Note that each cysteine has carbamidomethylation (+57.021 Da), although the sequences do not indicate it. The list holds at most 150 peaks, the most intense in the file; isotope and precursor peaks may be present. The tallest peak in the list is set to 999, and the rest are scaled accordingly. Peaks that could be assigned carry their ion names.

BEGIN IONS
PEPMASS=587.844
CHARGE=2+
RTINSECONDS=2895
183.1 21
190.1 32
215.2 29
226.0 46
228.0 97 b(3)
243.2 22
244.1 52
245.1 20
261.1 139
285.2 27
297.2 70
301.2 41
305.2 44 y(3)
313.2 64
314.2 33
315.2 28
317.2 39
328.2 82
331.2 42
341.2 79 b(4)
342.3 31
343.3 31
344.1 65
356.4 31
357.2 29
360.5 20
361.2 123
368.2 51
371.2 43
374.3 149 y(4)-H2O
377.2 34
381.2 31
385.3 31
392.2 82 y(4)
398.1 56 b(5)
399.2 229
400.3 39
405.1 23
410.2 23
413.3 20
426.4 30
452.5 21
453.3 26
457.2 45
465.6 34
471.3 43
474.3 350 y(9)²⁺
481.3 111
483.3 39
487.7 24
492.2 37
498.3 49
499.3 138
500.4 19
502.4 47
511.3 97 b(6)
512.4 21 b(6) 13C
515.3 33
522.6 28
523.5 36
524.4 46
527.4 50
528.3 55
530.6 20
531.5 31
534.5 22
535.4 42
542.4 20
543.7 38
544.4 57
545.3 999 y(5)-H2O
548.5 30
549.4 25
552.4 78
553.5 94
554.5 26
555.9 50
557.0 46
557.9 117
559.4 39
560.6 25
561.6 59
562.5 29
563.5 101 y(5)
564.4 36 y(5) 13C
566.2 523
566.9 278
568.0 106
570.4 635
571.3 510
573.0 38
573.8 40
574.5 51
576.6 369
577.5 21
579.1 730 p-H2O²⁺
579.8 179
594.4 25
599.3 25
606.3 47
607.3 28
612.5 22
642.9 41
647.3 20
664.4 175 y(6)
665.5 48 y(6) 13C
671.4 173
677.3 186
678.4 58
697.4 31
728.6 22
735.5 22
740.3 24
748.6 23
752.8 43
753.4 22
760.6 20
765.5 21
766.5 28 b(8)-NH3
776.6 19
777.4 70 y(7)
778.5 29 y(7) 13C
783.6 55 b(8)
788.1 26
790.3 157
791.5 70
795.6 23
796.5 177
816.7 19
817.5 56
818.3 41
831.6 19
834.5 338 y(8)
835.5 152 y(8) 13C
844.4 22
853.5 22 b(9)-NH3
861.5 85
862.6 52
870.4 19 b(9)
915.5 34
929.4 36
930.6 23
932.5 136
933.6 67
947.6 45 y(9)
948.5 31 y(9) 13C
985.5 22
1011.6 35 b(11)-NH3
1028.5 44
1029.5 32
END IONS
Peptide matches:
1. AGVIGLTK[Carbamyl]SSAK (leaning)

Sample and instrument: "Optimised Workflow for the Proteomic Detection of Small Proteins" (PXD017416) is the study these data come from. Derived from Bacillus subtilis subsp. subtilis str. 168. The sample: strain: 168 trp+; material: cells; extract: Lys-C digest; method: LTQ Orbitrap Elite, CID. Fragmentation method: CID. Fragment m/z values are accurate only to about 0.5.